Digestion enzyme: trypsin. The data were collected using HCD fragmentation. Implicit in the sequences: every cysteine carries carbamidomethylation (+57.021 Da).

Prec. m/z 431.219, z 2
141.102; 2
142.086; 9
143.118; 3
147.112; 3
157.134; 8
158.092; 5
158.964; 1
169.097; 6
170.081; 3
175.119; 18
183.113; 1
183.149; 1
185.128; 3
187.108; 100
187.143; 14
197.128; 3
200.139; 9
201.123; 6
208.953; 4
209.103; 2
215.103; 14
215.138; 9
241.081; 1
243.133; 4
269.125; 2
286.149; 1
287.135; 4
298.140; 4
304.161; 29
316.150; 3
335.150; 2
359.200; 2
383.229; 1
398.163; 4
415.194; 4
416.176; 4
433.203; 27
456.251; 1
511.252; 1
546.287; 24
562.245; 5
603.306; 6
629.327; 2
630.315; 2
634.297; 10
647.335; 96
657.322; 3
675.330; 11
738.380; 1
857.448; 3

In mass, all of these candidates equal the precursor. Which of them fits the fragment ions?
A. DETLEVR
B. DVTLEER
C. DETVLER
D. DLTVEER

DVTLEER, option B.

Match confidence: 99%
Peaks accounted for: 158.092 = y1-NH3, 175.119 = y1, 183.113 = int VT-H2O, 187.108 = a2, 187.143 = int TL-CO, 197.128 = int TL-H2O, 201.123 = int VT, 215.103 = b2, 215.138 = int TL, 243.133 = int LE, 286.149 = y2-H2O, 287.135 = y2-NH3, 298.140 = b3-H2O, 304.161 = y2, 316.150 = b3, 415.194 = y3-H2O, 416.176 = y3-NH3, 433.203 = y3, 546.287 = y4, 629.327 = y5-H2O, 630.315 = y5-NH3, 647.335 = y5